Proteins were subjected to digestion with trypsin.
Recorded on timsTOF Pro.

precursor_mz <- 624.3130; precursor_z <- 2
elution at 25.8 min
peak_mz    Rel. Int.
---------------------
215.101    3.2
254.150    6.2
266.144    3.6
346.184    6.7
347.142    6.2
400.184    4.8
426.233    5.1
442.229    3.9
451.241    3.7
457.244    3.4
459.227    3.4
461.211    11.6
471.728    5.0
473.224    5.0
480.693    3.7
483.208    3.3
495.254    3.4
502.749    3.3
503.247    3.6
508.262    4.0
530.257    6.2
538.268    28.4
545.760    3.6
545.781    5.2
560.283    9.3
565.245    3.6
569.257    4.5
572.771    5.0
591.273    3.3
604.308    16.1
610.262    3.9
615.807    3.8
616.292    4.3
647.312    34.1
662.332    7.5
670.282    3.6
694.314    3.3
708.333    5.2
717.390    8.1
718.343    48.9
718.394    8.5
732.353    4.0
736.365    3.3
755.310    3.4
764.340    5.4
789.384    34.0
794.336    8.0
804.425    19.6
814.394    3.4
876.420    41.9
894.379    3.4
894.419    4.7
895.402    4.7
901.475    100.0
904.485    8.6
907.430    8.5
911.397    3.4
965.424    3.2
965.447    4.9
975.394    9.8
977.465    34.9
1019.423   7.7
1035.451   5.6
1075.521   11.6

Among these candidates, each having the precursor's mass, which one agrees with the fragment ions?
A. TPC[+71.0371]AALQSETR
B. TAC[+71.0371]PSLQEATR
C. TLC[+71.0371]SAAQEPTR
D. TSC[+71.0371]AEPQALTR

Answer: B (TAC[+71.0371]PSLQEATR). b and y ions matched: 1 for A, 8 for B, 0 for C and 1 for D.

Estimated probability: 99%
Ions assigned: 604.308 = y5 | 717.390 = y6 | 804.425 = y7 | 901.475 = y8 | 451.241 = y8^2+ | 1075.521 = y9 | 538.268 = y9^2+ | 347.142 = b3 | 459.227 = y4-NH3 | 442.229 = y8-H2O^2+ | 426.233 = internal PSLQ